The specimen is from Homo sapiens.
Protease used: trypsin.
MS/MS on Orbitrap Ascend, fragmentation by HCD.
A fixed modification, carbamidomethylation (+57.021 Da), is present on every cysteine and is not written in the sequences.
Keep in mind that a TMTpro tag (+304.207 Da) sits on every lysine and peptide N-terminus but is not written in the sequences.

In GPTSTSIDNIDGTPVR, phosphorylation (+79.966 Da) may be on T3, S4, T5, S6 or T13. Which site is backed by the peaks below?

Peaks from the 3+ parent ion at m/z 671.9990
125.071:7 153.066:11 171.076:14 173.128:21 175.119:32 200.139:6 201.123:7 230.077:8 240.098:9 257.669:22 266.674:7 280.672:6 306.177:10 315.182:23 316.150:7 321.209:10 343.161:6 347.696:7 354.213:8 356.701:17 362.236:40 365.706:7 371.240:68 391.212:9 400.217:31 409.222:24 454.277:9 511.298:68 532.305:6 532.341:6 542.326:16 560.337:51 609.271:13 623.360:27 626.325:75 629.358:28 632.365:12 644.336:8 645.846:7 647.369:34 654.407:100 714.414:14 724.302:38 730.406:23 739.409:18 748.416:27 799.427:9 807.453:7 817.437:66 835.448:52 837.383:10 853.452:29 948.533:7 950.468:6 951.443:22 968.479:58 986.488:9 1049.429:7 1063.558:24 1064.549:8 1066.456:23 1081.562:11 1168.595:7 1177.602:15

Site: T13. Peptide: GPTSTSIDNIDGT(ph)PVR. The site that agrees with y6 at 724.302, b6 at 835.448 and b8 at 1063.558 is T13 and not S6. The signal assigned to y6 at 724.302, b5 at 748.416 and b6 at 835.448 is compatible with T13 and not with T5. b4 at 647.369, y6 at 724.302 and b6 at 835.448 can be matched with the modification on T13, but not with it on S4.

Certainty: very high, 99%
Annotated peaks: y1 at 175.119, y3 at 371.240, y5 at 609.271, y6 at 724.302, y7 at 837.383, y9 at 1066.456, b1 at 362.236, b3 at 560.337, b4 at 647.369, b5 at 748.416, b6 at 835.448, b7 at 948.533, b8 at 1063.558, b9 at 1177.602, y3-NH3 at 354.213, y4-H3PO4 at 454.277, y5-H3PO4 at 511.298, y6-H3PO4 at 626.325, y7-H3PO4 at 739.409, y8-H3PO4 at 853.452, y9-H3PO4 at 968.479, y9-NH3 at 1049.429, y10-H3PO4 at 1081.562, y11-H3PO4 at 1168.595, b3-H2O at 542.326, b4-H2O at 629.358, b5-H2O at 730.406, b6-H2O at 817.437, a3 at 532.341, a6 at 807.453, SI-CO internal at 173.128, SI internal at 201.123, DN internal at 230.077, SID internal at 316.150, IDN internal at 343.161